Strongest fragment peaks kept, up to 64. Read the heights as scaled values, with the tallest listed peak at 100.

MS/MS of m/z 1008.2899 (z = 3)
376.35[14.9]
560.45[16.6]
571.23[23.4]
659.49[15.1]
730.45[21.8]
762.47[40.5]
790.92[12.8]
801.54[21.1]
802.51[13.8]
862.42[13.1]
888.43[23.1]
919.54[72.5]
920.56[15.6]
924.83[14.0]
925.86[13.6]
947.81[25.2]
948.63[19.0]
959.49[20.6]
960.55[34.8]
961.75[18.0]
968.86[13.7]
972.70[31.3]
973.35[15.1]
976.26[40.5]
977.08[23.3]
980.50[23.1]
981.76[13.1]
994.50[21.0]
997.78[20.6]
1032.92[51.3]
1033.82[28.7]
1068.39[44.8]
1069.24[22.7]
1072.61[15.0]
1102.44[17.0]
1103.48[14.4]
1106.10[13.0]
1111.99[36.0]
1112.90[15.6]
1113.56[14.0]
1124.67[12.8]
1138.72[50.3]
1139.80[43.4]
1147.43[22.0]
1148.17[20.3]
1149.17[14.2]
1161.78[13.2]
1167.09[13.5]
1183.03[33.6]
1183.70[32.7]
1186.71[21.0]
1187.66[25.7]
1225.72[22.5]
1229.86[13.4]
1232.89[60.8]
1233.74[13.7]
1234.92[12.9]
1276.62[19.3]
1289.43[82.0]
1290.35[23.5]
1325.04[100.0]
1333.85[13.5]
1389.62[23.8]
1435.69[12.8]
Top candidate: (tmt)-VPEK(tmt)LDAVVIGSGIGGLASAAVLAK(tmt)
Match confidence: 99%
Modifications: a TMT 6/10/11-plex tag on the N-terminus, a TMT 6/10/11-plex tag on K4 and a TMT 6/10/11-plex tag on K25
Chemical formula: C129[13C]12H243N30[15N]3O38
Precursor mass error: +2.3 ppm
Matched intensity: 35%
Taxon: Mus musculus
Explained peaks: 376.35 [y(1)+], 560.45 [y(3)+], 659.49 [y(4)+], 730.45 [y(5)+], 762.47 [b(10)++], 801.54 [y(6)+], 802.51 [y(6)+ isotope], 862.42 [b(13)++], 888.43 [y(7)+], 919.54 [b(14)++], 947.81 [b(15)++], 959.49 [y(8)+], 976.26 [b(16)++], 1032.92 [b(17)++], 1068.39 [b(18)++], 1072.61 [y(9)+], 1111.99 [b(19)++], 1147.43 [b(20)++], 1183.03 [b(21)++], 1186.71 [y(11)+]

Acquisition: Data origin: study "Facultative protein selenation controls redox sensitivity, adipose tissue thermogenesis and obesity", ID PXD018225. The origin of the sample is Mus musculus. Cleavage enzyme: trypsin. Tandem mass spectra were obtained on LTQ Orbitrap Velos by means of CID fragmentation. Fragment masses are of low resolution, good to about 0.5 m/z.